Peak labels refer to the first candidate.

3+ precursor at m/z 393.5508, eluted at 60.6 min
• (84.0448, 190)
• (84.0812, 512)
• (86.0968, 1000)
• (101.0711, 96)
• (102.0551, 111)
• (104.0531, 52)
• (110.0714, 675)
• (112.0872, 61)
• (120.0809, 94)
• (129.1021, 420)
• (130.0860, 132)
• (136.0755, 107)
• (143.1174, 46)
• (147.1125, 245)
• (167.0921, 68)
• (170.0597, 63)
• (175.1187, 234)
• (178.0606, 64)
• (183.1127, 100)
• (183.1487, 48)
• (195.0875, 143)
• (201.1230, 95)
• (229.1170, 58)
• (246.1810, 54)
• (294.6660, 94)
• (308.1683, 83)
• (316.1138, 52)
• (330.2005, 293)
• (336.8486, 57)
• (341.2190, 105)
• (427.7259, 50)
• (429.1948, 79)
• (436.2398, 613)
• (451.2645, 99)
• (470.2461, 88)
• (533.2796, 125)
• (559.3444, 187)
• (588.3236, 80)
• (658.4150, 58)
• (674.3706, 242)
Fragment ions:
86.0968  imm(L/I)
110.0714  imm(H)
112.0872  imm(R-NH3)
143.1174  a2+
167.0921  internal GH-CO
175.1187  y1+
195.0875  internal GH
308.1683  b3+
330.2005  y5++
336.8486  y8+++
427.7259  y7-NH3++
436.2398  y7++
533.2796  y9++
Top candidate: LGHPDTLNRR
Confidence: good
Modifications: none
Precursor error: -0.9 ppm
Matched intensity: 49%
Organism: Macaca mulatta
Order not shown by the fragments: P4-D5, T6-R9

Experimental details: Species listed for the study: Macaca mulatta and Rattus norvegicus. Conditions of this sample: material: dorsolateral prefrontal cortex; time: 19.5 years of age; age group: aged, low tau phosphorylation; extract: heat-stable fraction, total lysate (unenriched). Proteins were subjected to digestion with trypsin. Analysis was carried out on Q Exactive.